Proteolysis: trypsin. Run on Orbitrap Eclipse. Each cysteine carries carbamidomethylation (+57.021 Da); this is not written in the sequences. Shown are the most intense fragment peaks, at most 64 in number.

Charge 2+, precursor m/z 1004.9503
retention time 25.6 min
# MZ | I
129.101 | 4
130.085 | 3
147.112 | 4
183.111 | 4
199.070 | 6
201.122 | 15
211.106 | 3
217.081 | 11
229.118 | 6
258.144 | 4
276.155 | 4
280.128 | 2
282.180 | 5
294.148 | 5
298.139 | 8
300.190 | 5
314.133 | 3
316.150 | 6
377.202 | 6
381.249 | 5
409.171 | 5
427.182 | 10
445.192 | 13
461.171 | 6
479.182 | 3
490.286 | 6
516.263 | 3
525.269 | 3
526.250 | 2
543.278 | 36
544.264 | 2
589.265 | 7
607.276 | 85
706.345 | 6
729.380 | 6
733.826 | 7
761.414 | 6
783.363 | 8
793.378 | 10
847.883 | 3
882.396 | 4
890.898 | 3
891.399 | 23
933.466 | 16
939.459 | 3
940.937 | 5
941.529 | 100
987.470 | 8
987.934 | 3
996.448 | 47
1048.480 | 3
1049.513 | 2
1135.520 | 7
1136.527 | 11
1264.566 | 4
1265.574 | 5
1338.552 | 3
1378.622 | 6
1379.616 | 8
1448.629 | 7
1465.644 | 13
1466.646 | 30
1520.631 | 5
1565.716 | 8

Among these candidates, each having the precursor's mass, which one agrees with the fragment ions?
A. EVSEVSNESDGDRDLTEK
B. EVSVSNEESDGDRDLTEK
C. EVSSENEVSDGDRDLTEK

A; EVSEVSNESDGDRDLTEK.

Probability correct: 0.99
Matched peaks:
ion	m/z
p-NH3(2+)	996.448
y8	933.466
a2	201.122
b4	445.192
y13	1465.644
b4-H2O	427.182
y12 iso1	1379.616
b3-H2O	298.139
y13-NH3	1448.629
y10	1135.520
y3	377.202
b2	229.118
b3	316.150
y4	490.286
y12	1378.622
y6	761.414
y11 iso1	1265.574
y2-H2O	258.144
y1-H2O	129.101
y2	276.155
y1	147.112
y11	1264.566
y1-NH3	130.085
a5	516.263
y16(2+)	890.898
b2-H2O	211.106
y9	1048.480
b5-H2O	526.250
b5	544.264